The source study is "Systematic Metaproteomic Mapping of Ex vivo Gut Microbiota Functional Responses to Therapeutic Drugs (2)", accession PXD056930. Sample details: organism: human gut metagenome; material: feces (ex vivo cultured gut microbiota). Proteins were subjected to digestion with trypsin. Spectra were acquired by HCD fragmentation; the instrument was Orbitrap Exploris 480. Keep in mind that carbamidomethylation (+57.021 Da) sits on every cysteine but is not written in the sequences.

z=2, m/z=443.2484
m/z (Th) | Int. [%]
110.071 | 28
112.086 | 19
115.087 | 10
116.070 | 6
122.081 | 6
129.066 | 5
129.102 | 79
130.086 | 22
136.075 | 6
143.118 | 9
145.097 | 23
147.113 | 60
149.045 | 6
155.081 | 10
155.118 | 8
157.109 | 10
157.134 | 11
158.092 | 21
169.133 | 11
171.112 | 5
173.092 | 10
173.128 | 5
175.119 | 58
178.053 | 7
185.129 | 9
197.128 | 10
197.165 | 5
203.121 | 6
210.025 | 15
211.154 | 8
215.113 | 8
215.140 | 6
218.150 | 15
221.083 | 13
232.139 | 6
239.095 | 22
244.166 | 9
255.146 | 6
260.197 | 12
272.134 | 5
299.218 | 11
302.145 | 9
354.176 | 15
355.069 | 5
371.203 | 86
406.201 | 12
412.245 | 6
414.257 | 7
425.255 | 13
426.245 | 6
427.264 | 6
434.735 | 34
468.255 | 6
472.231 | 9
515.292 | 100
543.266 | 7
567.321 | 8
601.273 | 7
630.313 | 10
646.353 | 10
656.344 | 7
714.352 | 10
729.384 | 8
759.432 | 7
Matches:
#1 RVDPVSGR, probability 0.99
Elemental formula: C36H64N14O12
Mass error: -0.6 ppm
Share of listed intensity explained: 40%
Backbone bonds with an ion: 7 of 7
Measured neutral mass: 884.482 Da
Peaks accounted for:
ion	m/z
imm. R-NH3	112.086
y1-H2O	157.109
y1-NH3	158.092
y1	175.119
y2-NH3	215.113
y2	232.139
y3-NH3	302.145
b3-NH3	354.176
b3	371.203
precursor-NH3++	434.735
b4	468.255
y5	515.292
b5	567.321
y6	630.313
y7	729.384